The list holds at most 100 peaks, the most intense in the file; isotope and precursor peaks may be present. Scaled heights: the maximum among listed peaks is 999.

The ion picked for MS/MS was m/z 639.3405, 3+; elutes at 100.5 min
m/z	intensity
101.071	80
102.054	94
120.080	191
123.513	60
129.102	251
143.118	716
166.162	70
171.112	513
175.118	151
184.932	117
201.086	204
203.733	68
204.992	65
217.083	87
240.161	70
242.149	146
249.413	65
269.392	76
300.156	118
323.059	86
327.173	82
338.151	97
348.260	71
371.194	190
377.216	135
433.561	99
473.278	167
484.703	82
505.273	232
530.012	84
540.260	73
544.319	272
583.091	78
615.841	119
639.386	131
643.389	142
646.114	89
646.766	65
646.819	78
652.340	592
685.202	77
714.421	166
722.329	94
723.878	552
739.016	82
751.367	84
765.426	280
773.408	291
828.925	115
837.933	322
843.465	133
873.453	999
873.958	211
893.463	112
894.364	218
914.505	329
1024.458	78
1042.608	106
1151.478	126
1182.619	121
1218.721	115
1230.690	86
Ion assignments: 175.118 -> y1 +R, 473.278 -> y4 +AVQ, 544.319 -> y5 +A, 643.389 -> y6 +V, 714.421 -> y7 +A, 843.465 -> y8 +E, 914.505 -> y9 +A, 1042.608 -> y10 +K, 1230.690 -> y12 +ST, 615.841 -> y12++, 723.878 -> y14++ +SE, 773.408 -> y15++ +V, 837.933 -> y16++ +E, 873.453 -> y17++ +A, 171.112 -> b2 +AV, 242.149 -> b3 +A, 371.194 -> b4 +E, 828.925 -> y16-H2O++, 143.118 -> a2, 217.083 -> int SE, 300.156 -> int VAE, 101.071 -> Q immonium, 102.054 -> E immonium, 873.958 -> y17++ M+1
Proposed peptide: AVAEVSESTKAEAVAAVQR 0.99
PTMs: none | Mass error: -0.7 ppm | Matched intensity: 57% | Protein: Rab GTPase-binding effector protein 2 (RABEP2, Q9H5N1) | Residues: 59-77 | Order not shown by the fragments: A1-V2, S6-E7, S8-T9, A16-Q18
Likely also present: AEHPTWGDEQLFQTTR (3+), giving 201.086 -> b2, 377.216 -> y3, 505.273 -> y4, 652.340 -> y5, 765.426 -> y6, 1151.478 -> b10

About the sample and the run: Species of origin: Homo sapiens. The proteins were cleaved with trypsin. Fragmented using HCD.